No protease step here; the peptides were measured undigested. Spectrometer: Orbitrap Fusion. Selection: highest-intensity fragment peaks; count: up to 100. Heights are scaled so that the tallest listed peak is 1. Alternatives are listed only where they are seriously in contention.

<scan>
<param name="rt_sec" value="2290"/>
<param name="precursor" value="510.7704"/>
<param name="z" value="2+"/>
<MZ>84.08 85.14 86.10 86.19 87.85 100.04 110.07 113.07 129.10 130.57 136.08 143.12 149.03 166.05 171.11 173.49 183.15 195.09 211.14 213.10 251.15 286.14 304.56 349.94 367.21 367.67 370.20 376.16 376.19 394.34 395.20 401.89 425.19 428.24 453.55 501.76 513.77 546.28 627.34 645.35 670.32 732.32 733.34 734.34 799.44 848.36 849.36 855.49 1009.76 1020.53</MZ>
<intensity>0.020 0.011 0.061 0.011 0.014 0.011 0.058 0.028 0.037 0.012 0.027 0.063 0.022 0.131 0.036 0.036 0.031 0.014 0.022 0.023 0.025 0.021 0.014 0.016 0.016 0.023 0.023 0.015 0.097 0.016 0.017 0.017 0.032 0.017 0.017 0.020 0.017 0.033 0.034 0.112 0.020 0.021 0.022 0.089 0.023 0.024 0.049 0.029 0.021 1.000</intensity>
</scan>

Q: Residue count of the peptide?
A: Residues: 9.

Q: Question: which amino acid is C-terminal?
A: That is methionine (M).

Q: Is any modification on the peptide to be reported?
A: Affirmative: oxidation on M9.

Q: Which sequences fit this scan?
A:
1. HLHTGVPLM[Oxidation]	95%

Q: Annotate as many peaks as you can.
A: 86.10 = imm(L/I) | 110.07 = imm(H) | 166.05 = y1 | 251.15 = b2 | 370.20 = b3-H2O | 376.19 = y3 | 395.20 = int(HTGV) | 428.24 = b8^2 | 501.76 = precursor-H2O^2 | 546.28 = b5 | 627.34 = b6-H2O | 645.35 = b6 | 855.49 = b8 | 1020.53 = precursor

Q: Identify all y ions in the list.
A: y1 and y3.

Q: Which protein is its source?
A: Protein SCAF11 (SCAF11, Q99590), residues 1256 to 1264.

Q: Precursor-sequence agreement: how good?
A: The theoretical value, m/z 510.7684, yields a relative error of +3.9 ppm.